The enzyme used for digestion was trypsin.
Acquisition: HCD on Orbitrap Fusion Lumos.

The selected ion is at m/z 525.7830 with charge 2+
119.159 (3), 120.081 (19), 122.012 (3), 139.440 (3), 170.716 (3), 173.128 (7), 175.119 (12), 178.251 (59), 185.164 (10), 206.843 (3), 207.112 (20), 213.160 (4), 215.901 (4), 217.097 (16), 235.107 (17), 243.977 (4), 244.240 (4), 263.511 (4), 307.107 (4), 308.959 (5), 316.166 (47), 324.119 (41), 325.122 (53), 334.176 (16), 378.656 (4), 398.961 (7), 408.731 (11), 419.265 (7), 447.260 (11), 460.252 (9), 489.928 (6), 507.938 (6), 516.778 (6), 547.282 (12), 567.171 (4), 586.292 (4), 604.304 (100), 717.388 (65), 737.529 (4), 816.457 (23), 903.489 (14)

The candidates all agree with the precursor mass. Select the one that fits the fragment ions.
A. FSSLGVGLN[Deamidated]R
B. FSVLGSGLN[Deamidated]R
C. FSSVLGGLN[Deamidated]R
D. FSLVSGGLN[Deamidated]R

Candidate B. Matched b and y ions: 6 for A, 11 for B, 6 for C and 8 for D.

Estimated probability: 95%
Interpreted peaks:
  120.081 immonium F
  175.119 y1
  185.164 int VL-CO
  207.112 a2
  213.160 int VL
  217.097 b2-H2O
  235.107 b2
  316.166 b3-H2O
  334.176 b3
  408.731 y8(2+)
  419.265 a4
  447.260 b4
  460.252 y4
  516.778 precursor-H2O(2+)
  547.282 y5
  586.292 y6-H2O
  604.304 y6
  717.388 y7
  816.457 y8
  903.489 y9